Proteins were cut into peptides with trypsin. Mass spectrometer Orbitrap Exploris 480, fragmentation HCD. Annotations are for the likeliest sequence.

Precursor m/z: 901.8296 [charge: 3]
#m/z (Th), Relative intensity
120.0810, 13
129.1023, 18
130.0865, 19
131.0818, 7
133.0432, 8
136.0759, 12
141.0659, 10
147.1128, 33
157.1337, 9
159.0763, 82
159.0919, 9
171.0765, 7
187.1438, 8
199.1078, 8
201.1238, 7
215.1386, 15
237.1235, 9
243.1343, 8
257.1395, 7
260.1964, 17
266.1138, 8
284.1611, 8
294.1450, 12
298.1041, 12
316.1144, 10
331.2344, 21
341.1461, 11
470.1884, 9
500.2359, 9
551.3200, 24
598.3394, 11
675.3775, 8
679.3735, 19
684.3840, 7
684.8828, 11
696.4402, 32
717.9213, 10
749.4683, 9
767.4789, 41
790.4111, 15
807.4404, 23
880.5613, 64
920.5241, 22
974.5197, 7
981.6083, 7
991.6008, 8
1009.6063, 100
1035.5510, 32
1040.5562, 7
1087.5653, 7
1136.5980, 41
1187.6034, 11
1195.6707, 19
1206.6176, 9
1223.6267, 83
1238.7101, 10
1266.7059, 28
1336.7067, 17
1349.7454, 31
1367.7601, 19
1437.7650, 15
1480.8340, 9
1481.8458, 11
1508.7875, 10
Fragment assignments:
1009.61 → b9
1223.63 → y11
880.56 → b8
767.48 → b7
1136.60 → y10
147.11 → y1
696.44 → b6
1035.55 → y9
1349.75 → b12-H2O
1266.71 → b11
551.32 → y5
807.44 → y7
920.52 → y8
331.23 → y3
1195.67 → b10
679.37 → y6
1367.76 → b12
130.09 → y1-NH3
129.10 → y1-H2O
260.20 → y2
1336.71 → y12
215.14 → a2
1437.77 → y13
790.41 → y7-NH3
298.10 → internal EE[+57.0215]-H2O
136.08 → Y immonium
684.88 → b12++ isotope
598.34 → b10++
1481.85 → b13 isotope
316.11 → internal EE[+57.0215]
1238.71 → a11
1508.79 → y14
749.47 → b7-H2O
500.24 → internal ALEE[+57.0215]
1480.83 → b13
1206.62 → y11-NH3
675.38 → b12-H2O++
243.13 → b2
991.60 → b9-H2O
684.38 → b12++
201.12 → internal LS
981.61 → a9
Interpretation: EIARLLALEE[+57.0215]ATLSTDLQQGYALK, probability 0.90
Calculated monoisotopic mass: 2702.4491 Da; Precursor mass error: +6.6 ppm; Matched intensity: 77%; Bond coverage: 18 of 23; Precursor neutral mass: 2702.467 Da; Order not fixed by the main ion series: E1-I2, A3-L6, G20-Y21